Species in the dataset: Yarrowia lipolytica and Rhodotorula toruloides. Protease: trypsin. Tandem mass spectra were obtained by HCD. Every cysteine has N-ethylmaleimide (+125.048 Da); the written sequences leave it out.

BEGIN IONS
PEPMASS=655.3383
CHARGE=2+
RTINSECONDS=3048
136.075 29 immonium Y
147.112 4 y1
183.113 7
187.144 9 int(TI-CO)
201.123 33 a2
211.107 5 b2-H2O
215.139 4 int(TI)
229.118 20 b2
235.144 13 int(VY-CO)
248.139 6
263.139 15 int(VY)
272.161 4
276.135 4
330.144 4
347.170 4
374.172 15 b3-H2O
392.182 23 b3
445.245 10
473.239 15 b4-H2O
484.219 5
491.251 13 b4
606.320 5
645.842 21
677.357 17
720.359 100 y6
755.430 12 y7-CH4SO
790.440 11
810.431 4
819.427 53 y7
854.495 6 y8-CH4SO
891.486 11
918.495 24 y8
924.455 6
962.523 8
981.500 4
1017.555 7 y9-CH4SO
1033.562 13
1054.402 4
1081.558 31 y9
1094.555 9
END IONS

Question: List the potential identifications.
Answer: EVYVVPM[Oxidation]DTIK
Confidence in the match: almost certain